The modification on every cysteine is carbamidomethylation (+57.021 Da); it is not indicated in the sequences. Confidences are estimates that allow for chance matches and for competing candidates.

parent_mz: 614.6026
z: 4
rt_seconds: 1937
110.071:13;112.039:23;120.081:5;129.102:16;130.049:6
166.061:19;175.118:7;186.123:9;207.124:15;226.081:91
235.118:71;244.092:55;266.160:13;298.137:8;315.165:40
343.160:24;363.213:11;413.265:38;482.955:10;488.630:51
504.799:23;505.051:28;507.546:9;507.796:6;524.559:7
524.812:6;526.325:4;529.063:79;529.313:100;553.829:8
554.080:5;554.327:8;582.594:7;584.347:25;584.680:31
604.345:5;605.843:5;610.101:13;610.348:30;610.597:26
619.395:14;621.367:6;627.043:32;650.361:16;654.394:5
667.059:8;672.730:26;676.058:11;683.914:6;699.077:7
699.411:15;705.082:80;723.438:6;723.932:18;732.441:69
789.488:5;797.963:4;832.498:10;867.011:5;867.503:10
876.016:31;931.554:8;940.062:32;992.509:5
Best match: (ac)-SNVPHKSSLPEGIRPGTVLRIR
Probability: 99%
Alternatives: none
Modified residues: acetylation on the N-terminus
Chemical formula: C107H183N35O31
Theoretical neutral mass: 2454.3819 Da
Precursor error: -0.3 ppm
Bond coverage: 12 of 21
Protein: Galectin-7 (LGALS7, P47929)
Taxon: Homo sapiens
Observed mass: 2454.381 Da
Residues whose order the peaks leave open: G12-I21
Labelled peaks: y1 +R 175.118, y11(2+) 619.395, y11(3+) 413.265, y12(2+) +E 683.914, y13(2+) +P 732.441, y13(3+) 488.630, y14(3+) +L 526.325, y15(2+) +S 832.498, y16(2+) +S 876.016, y16(3+) 584.347, y17(2+) +K 940.062, y17(3+) 627.043, y18(3+) +H 672.730, y19(3+) +P 705.082, y19(4+) 529.063, y20(4+) +V 553.829, b1 +(ac)-S 130.049, b2 +N 244.092, b3 +V 343.160, b9 992.509, y13-H2O(2+) 723.438, y13-NH3(2+) 723.932, y16-H2O(2+) 867.011, y16-NH3(2+) 867.503, y17-NH3(2+) 931.554, b2-H2O 226.081, a3 315.165, p-H2O(4+) 610.101, p-NH3(4+) 610.348, int. PH-CO 207.124, int. PH 235.118, int. HK 266.160, int. PHK 363.213, int. PHKSSL 650.361, imm H 110.071, y19(4+) M+1 529.313, y20(4+) M+1 554.080, y20(4+) M+2 554.327, y16(3+) M+1 584.680, p-NH3(4+) M+1 610.597

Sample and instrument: Sampled organism(s): Homo sapiens. The study asks how cell context and receptor type shape phosphorylation dynamics of the MEK/ERK module after hepatocyte growth factor or interleukin-6 stimulation. Primary hepatocytes are compared with the HaCaT cell line, combining quantitative mass spectrometry of ERK phospho-forms with dynamic modelling. The approach is also applied to human hepatocellular carcinoma samples. Enzymatic digestion was performed using trypsin. The fragments were produced by HCD.